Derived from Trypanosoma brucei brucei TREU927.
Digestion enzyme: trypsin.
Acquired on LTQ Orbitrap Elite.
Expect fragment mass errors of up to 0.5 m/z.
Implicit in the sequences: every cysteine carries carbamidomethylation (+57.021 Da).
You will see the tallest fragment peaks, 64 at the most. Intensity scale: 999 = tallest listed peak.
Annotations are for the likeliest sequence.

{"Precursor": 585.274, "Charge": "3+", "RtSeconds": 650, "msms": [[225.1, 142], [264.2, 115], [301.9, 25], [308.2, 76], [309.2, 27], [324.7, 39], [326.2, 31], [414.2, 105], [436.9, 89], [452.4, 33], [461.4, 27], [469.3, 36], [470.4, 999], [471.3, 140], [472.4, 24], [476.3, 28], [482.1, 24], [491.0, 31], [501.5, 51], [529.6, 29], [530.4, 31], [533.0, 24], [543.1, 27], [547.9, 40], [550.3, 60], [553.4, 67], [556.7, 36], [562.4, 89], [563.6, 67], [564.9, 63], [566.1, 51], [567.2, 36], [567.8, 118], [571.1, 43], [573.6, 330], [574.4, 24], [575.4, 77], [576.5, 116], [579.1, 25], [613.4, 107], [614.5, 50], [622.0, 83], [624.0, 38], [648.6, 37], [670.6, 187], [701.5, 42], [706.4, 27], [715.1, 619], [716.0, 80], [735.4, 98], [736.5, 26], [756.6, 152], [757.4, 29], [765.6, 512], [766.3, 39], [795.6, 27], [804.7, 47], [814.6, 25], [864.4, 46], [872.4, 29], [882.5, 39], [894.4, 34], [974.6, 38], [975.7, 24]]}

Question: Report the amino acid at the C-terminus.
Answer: K = lysine.

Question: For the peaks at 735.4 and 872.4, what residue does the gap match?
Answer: The gap equals 137.0 and corresponds to histidine (H), which has a residue mass of 137.1.

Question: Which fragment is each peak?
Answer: y13^2+ = 715.1 | y14^2+ = 765.6 | y14-18^2+ = 756.6 | b2 = 225.1 | y7 = 735.4 | y8^2+ = 436.9 | y11^2+ = 622.0 | b8 = 882.5 | b12^2+ = 624.0 | b3 = 326.2 | y8 = 872.4 | y7 M+1 = 736.5

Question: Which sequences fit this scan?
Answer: SHTGELWAHGVACNSK
Match probability: 99%